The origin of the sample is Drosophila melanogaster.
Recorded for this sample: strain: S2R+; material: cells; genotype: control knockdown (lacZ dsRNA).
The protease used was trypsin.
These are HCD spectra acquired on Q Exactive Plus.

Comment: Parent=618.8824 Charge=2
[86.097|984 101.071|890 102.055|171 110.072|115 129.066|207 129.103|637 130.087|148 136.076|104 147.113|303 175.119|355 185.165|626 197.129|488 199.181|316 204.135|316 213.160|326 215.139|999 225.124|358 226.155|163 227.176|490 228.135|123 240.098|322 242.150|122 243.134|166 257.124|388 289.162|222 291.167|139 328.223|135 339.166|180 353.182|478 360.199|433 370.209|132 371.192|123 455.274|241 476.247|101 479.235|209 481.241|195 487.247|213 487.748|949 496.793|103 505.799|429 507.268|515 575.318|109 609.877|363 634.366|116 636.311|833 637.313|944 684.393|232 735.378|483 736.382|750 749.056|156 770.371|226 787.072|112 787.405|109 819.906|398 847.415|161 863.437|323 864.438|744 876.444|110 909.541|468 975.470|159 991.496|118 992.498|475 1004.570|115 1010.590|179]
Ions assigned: 147.113 [y1 +K] | 684.393 [y6] | 909.541 [y8 +PK] | 455.274 [y8++] | 1010.590 [y9 +T] | 505.799 [y9++] | 227.176 [b2 +IL] | 328.223 [b3 +T] | 129.103 [y1-H2O] | 130.087 [y1-NH3] | 496.793 [y9-H2O++] | 199.181 [a2] | 609.877 [prec-H2O++] | 86.097 [immonium L/I] | 102.055 [immonium E]
Best hit: ILTPKPETPLK (confidence 0.90)
Matched intensity: 24%
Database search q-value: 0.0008
Probable second peptide in the scan: EIQQVEFANR (2+, m/z 617.31): 175.119 [y1] | 243.134 [b2] | 289.162 [y2] | 360.199 [y3] | 371.192 [b3] | 507.268 [y4] | 636.311 [y5] | 735.378 [y6] | 863.437 [y7] | 991.496 [y8]